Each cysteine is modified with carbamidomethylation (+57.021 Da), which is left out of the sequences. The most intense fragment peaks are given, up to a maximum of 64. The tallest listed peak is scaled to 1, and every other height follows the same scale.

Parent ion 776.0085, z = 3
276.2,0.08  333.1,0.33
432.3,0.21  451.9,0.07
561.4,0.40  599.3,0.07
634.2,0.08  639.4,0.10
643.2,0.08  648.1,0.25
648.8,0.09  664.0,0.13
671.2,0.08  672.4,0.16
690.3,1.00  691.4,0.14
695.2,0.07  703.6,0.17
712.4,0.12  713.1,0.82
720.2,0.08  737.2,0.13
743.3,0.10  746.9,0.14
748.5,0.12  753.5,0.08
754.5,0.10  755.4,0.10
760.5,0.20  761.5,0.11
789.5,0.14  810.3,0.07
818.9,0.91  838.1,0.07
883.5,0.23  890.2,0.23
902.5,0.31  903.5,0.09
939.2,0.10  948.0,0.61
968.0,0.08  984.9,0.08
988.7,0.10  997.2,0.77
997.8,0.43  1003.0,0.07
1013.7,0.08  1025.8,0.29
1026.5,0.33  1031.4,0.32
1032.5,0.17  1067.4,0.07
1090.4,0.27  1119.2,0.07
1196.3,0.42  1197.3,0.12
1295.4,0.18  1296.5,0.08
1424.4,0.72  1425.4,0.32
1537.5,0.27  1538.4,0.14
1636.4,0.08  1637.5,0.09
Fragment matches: y2 at 276.2, y3 at 333.1, y4 at 432.3, y5 at 561.4, y6 at 690.3, y7 at 789.5, y8 at 902.5, y8(2+) at 451.9, y9 at 1031.4, b10 at 1067.4, b11 at 1196.3, b12 at 1295.4, b12(2+) at 648.1, b13 at 1424.4, b13(2+) at 713.1, b14 at 1537.5, b15(2+) at 818.9, b16(2+) at 883.5, b17(2+) at 948.0, b18(2+) at 997.2, b20(2+) at 1090.4, b7-NH3 at 737.2, b12-H3PO4(2+) at 599.3, b12-H2O(2+) at 639.4, b13-H3PO4(2+) at 664.0, b13-H2O(2+) at 703.6, b14-H3PO4(2+) at 720.2, b14-H2O(2+) at 760.5, b19(2+) or y19-H2O(2+) at 1025.8, p-H3PO4(3+) at 743.3, y6 isotope at 691.4, y8 isotope at 903.5, y9 isotope at 1032.5, b11 isotope at 1197.3, b12 isotope at 1296.5, b13 isotope at 1425.4, b14 isotope at 1538.4
First choice: WAAGNSS[+79.9663]PTDEVEIVEEVGEK
Conf.: 0.60
Next best: WAAGNS[+79.9663]SPTDEVEIVEEVGEK, 0.35
The site of the modification is ambiguous.
Observed mass: 2325.004 Da

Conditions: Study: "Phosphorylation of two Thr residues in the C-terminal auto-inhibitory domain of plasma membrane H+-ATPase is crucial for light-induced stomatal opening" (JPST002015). Sample from Arabidopsis thaliana. The study asks how blue light activates the plasma membrane H+-ATPase in Arabidopsis guard cells. Guard cell protoplasts pre-illuminated with red light were given a blue light pulse and sampled before and at timepoints after the pulse for phosphoproteome analysis. Site-directed mutants of AHA1 phosphosites were used to test function. Experimental condition: material: guard cell protoplasts; extract: phosphopeptides (HAMMOC enrichment). The enzyme used for digestion was trypsin. Acquisition was done on LTQ Orbitrap. MS2 resolution: low (0.5 m/z tolerance).